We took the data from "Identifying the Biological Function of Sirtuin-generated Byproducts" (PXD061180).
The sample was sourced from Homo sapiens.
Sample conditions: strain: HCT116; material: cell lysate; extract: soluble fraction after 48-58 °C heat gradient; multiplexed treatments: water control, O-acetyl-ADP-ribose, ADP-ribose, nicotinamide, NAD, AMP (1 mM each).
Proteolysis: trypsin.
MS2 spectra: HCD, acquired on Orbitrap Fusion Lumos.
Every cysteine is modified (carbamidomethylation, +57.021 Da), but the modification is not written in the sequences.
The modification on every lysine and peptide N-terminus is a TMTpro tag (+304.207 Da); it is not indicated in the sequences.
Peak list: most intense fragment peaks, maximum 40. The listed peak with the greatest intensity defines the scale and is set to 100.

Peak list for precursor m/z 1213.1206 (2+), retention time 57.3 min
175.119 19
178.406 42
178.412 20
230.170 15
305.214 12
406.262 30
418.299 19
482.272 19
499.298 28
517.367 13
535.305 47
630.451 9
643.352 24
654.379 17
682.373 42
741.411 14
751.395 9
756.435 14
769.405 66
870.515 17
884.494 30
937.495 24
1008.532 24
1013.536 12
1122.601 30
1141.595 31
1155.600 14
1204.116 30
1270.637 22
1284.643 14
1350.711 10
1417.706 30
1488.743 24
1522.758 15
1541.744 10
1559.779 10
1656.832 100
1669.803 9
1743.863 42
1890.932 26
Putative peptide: TEFSPAAFEQEQLGSPQVR [almost certain, 99%]
Chemical formula: C101[13C]7H166N26[15N]2O35; Mass error: +0.8 ppm; Backbone bonds with an ion: 15 of 18; Protein: Mastermind-like protein 1 (MAML1, Q92585); Position in protein: 300-318; Protein's organism: Homo sapiens; Order not fixed by the main ion series: G14-S15, P16-V18
Interpreted peaks:
175.119  y1
305.214  cleaved tag
406.262  b1
482.272  y4-NH3
499.298  y4
535.305  b2
643.352  y6
654.379  a3
682.373  b3
741.411  a4
751.395  b4-H2O
756.435  y7
769.405  b4
884.494  y8
937.495  b6
1008.532  b7
1013.536  y9
1141.595  y10
1155.600  b8
1204.116  p-H2O(2+)
1270.637  y11
1284.643  b9
1417.706  y12
1488.743  y13
1541.744  b11
1559.779  y14
1656.832  y15
1669.803  b12
1743.863  y16
1890.932  y17